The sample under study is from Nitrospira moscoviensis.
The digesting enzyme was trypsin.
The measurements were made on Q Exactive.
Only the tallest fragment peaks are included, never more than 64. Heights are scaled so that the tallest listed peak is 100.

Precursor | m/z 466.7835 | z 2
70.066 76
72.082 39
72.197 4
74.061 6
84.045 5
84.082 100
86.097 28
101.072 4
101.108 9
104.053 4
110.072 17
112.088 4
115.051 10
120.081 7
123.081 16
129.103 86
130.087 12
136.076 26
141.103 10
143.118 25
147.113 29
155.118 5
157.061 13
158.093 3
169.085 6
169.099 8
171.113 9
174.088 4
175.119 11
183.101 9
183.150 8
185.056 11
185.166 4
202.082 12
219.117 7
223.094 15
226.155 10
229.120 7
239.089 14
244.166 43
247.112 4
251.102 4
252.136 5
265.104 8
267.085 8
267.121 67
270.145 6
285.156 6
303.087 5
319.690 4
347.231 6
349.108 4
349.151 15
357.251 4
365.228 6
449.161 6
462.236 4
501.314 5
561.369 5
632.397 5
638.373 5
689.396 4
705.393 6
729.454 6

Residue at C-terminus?
Lysine [K].

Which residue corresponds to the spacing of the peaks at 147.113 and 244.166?
Gap of 97.053 observed, consistent with residue mass 97.053 for proline (P).

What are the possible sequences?
KVNAYLPK
How sure: 0.98

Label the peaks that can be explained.
147.113 is y1, 244.166 is y2, 357.251 is y3, 705.393 is y6, 689.396 is b6, 129.103 is y1-H2O, 130.087 is y1-NH3, 226.155 is y2-H2O, 101.108 is a1, 285.156 is int. VNA, 349.151 is int. NAY, 462.236 is int. NAYL, 70.066 is imm(P), 72.082 is imm(V), 84.082 is imm(K-NH3), 86.097 is imm(L/I), 136.076 is imm(Y)

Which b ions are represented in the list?
b6.